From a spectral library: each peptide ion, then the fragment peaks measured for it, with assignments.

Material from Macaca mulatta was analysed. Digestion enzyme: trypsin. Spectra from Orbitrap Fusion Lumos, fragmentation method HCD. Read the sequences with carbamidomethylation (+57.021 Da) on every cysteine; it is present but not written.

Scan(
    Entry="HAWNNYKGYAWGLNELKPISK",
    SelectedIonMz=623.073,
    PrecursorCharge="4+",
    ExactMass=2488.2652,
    x=[159.092, 178.204, 178.224, 187.144, 209.103, 215.139, 234.145, 303.179, 329.184, 331.201, 332.201, 434.221, 444.284, 464.778, 505.258, 572.376, 576.296, 598.367, 618.334, 618.825, 685.460, 691.324, 700.360, 700.866, 724.831, 749.937, 777.908, 781.372, 786.342, 788.430, 804.405, 814.505, 841.934, 842.459, 843.448, 917.493, 928.542, 930.503, 1031.536, 1098.652],
    rel=[57, 27, 25, 46, 59, 28, 41, 18, 27, 18, 22, 28, 100, 26, 41, 20, 34, 24, 30, 27, 31, 62, 24, 42, 48, 20, 22, 18, 53, 33, 62, 24, 31, 44, 22, 23, 44, 24, 47, 21],
    assignment=["W immonium", "", "", "", "b2", "", "y2", "", "", "", "", "", "y4", "y8(2+)", "", "y5", "", "", "", "p-NH3(4+)", "y6", "", "", "", "b12(2+)", "", "", "b13(2+)", "b6", "y14(2+)", "", "y7", "", "", "", "", "y8", "", "", "y10"]
)
Confidence: 0.99